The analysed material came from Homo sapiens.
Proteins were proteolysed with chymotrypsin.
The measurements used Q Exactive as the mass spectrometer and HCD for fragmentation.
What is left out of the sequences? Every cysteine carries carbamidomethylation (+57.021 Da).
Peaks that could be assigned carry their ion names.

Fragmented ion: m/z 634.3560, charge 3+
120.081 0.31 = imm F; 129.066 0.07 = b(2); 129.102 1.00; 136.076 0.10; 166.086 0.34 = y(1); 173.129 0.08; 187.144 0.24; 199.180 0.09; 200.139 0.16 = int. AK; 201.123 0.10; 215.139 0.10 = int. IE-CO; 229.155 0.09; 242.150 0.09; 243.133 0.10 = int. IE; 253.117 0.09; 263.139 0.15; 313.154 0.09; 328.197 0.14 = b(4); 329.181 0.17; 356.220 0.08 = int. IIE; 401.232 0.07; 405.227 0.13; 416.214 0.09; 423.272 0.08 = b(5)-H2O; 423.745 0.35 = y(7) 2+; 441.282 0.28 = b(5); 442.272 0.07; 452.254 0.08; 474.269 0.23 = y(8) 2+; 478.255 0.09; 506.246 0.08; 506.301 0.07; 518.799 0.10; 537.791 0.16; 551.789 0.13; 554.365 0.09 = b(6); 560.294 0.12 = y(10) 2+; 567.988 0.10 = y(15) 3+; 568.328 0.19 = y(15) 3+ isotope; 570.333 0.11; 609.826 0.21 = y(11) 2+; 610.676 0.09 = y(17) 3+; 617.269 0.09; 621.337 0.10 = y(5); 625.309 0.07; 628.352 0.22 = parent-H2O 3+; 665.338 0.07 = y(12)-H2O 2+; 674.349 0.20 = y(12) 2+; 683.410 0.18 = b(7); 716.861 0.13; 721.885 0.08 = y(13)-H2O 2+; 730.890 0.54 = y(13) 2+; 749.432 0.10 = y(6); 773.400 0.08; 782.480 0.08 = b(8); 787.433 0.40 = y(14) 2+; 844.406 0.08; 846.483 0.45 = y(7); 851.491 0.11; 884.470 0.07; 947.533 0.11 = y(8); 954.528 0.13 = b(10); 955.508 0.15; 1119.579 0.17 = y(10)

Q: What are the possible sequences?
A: AGAKIIEVGDTPKDRALF
Estimated confidence: very strong, 99%